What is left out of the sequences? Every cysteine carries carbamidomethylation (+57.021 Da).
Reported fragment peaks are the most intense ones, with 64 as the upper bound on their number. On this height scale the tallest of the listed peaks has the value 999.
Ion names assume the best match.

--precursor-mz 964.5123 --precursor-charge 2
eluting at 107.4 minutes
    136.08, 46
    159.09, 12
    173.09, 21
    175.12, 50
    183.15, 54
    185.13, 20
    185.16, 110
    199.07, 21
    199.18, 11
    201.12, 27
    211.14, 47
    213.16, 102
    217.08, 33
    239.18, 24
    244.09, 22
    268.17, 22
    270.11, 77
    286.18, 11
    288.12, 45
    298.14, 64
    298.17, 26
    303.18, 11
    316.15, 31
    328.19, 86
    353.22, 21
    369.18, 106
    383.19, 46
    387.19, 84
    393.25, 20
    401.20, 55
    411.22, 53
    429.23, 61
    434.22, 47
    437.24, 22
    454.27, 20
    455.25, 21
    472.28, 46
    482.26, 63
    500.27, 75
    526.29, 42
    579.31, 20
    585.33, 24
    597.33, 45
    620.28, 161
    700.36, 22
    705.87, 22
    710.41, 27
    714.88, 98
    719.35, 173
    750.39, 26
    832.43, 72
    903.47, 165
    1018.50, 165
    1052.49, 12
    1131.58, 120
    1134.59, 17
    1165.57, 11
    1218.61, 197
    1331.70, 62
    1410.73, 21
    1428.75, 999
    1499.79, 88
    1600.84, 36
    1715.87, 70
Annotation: int(TA) = 173.09, int(PL-28) = 183.15, int(AI) = 185.13, a2 = 185.16, int(DT-18) = 199.07, int(LS) = 201.12, int(PL) = 211.14, b2 = 213.16, int(DT) = 217.08, int(VDT-18) = 298.14, int(VDT) = 316.15, b3 = 328.19, b4-18 = 411.22, b4 = 429.23, a5 = 472.28, b5-18 = 482.26, b5 = 500.27, int(PLSLD) = 526.29, b6-18 = 579.31, b6 = 597.33, b7 = 710.41, y6 = 719.35, y7 = 832.43, y8 = 903.47, y9 = 1018.50, y10 = 1131.58, y11 = 1218.61, y12 = 1331.70, y13-18 = 1410.73, y13 = 1428.75, y14 = 1499.79, y15 = 1600.84, y16 = 1715.87
Proposed peptide: IVDTAPLSLDAIIAEMQQ - 0.90
Molecular formula: C84H142N20O29S; Mass error: +6.6 ppm; Intensity explained: 73%; Bond coverage: 11 of 17; Protein match: Precorrin-4 C(11)-methyltransferase (cobM, A0ABX6EFM2); Residues: 51-68; Cleavage: one end was not made by the enzyme

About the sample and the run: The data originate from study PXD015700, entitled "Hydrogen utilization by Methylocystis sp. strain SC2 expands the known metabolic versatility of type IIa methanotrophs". The sample was prepared from Methylocystis hydrogenophila. Recorded for this sample: strain: SC2; material: cells. Proteins were subjected to digestion with trypsin. The instrument was Q Exactive.